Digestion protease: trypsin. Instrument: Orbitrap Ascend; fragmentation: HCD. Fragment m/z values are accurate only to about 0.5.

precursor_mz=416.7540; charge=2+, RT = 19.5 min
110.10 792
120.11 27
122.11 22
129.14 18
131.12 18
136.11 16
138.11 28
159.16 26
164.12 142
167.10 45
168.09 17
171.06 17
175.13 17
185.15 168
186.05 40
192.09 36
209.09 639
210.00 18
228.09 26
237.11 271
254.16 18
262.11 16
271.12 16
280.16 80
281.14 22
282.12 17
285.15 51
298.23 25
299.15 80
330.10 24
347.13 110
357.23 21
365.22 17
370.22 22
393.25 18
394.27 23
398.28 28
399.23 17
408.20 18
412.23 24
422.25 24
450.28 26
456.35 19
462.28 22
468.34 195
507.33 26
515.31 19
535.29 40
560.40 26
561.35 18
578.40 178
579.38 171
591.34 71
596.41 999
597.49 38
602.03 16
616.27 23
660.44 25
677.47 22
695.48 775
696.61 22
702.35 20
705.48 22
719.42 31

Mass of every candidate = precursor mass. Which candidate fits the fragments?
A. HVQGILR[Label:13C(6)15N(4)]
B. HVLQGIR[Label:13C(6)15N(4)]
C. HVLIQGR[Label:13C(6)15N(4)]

A fits best. Per candidate, the matched b and y ions number 10 for A, 7 for B and 7 for C.

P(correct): 99%
Annotation: y1 185.15 | y2 298.23 | y4 468.34 | y5 596.41 | y5^2 299.15 | y6 695.48 | b2 237.11 | b4 422.25 | b5 535.29 | y1-18 167.10 | y2-18 280.16 | y4-18 450.28 | y5-18 578.40 | y6-18 677.47 | b3-18 347.13 | a2 209.09 | a5 507.33 | y5+i 597.49 | y6+i 696.61